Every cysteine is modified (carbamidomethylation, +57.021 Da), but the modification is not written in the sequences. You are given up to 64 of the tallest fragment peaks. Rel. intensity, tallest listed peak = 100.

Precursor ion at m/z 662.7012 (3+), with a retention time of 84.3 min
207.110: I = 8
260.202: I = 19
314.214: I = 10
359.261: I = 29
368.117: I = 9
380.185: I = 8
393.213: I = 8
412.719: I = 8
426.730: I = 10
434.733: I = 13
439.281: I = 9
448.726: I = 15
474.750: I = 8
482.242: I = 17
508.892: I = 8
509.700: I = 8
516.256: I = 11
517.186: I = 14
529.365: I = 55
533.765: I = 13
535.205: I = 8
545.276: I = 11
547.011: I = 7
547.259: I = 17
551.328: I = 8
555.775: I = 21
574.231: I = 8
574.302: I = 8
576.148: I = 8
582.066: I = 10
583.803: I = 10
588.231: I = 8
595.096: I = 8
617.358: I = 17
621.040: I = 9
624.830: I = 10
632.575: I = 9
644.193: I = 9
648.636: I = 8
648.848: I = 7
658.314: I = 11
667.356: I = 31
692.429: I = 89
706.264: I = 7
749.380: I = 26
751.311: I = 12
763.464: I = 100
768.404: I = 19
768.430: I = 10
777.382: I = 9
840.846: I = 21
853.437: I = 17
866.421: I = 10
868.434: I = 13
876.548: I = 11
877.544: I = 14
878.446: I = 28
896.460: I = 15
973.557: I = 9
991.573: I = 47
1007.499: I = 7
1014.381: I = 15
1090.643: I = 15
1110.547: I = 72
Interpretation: FPTHLATQVDLAYGLVLK
Confidence in the match: confident, 99%
Intensity explained: 53% | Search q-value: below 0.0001 | Species: Bos taurus | Measured neutral mass: 1985.082 Da | Stretches of unproven order: F1-A6, G14-L15, V16-K18
Fragment assignments: 359.261 = y3 +VLK, 529.365 = y5 +GL, 692.429 = y6 +Y, 763.464 = y7 +A, 876.548 = y8 +L, 991.573 = y9 +D, 1090.643 = y10 +V, 667.356 = b6, 768.404 = b7 +T, 896.460 = b8 +Q, 448.726 = b8^2+, 1110.547 = b10 +VD, 555.775 = b10^2+, 973.557 = y9-18, 878.446 = b8-18, 547.259 = b10-17^2+

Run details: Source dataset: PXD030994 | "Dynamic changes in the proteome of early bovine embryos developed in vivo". Species: Bos taurus. Sample conditions: strain: Holstein (donor dams); material: pooled embryos; setting: developed in vivo; time: 8-12 cell stage. Digestion of the proteins employed trypsin. Instrument: timsTOF Pro.